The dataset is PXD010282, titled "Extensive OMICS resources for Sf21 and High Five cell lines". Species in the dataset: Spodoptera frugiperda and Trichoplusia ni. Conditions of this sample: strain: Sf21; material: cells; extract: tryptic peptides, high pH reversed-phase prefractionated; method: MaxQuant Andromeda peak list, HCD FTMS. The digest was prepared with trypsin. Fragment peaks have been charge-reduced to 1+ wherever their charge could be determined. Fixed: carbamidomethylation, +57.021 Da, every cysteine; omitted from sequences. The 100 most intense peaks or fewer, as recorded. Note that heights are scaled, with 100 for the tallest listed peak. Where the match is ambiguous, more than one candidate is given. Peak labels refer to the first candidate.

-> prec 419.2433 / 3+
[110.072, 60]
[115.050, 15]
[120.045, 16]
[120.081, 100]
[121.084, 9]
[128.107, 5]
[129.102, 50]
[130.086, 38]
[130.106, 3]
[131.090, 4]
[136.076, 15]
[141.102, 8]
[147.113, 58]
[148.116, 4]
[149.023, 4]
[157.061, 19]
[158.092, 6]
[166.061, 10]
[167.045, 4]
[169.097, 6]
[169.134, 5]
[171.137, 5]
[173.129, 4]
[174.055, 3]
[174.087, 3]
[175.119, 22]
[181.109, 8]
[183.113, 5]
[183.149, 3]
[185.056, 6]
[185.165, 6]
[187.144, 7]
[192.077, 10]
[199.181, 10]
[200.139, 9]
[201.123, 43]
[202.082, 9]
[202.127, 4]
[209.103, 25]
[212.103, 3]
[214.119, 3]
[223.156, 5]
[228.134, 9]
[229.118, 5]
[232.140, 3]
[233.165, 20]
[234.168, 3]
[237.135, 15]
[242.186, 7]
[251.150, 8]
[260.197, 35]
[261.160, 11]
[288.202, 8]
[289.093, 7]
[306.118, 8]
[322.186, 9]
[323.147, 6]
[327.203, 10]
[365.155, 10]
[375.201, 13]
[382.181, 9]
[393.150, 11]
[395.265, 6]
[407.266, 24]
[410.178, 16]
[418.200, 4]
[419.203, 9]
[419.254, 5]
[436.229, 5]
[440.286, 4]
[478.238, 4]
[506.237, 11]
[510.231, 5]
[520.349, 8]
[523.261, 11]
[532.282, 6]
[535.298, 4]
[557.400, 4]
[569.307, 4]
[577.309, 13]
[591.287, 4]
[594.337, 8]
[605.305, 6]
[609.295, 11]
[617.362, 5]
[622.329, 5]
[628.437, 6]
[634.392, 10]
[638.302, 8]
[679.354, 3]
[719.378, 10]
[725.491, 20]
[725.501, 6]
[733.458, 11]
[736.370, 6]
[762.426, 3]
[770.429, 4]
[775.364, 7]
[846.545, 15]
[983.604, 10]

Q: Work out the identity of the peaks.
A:
  147.113 y1 +K
  260.197 y2 +L
  407.266 y3 +F
  520.349 y4 +L
  634.392 y5 +N
  733.458 y6 +V
  846.545 y7 +L
  983.604 y8 +H
  202.082 b2 +SN
  410.178 b4 +AH
  523.261 b5 +L
  622.329 b6 +V
  736.370 b7 +N
  129.102 y1-H2O
  130.086 y1-NH3
  242.186 y2-H2O
  617.362 y5-NH3
  185.056 b2-NH3
  393.150 b4-NH3
  506.237 b5-NH3
  605.305 b6-NH3
  174.087 a2
  382.181 a4
  594.337 a6
  181.109 int AH-CO
  200.139 int NL-CO
  209.103 int AH
  214.119 int VN
  223.156 int HL-CO
  228.134 int NL
  233.165 int LF-CO
  251.150 int HL
  261.160 int LF
  322.186 int AHL
  323.147 int NAH
  327.203 int LVN
  375.201 int NLF
  436.229 int NAHL
  440.286 int LVNL
  110.072 H immonium
  120.081 F immonium
  121.084 F immonium iso1
  130.106 y1-H2O iso1
  131.090 y1-NH3 iso1
  148.116 y1 iso1
  234.168 int LF-CO iso1

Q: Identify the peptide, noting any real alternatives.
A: SNAHLVNLFLK (prob. 99%)

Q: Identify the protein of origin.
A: Transportin-3 (LOC118264968, A0A9R0EH09, Spodoptera frugiperda), residues 172 to 182; it is shared, with other genes numbering 1.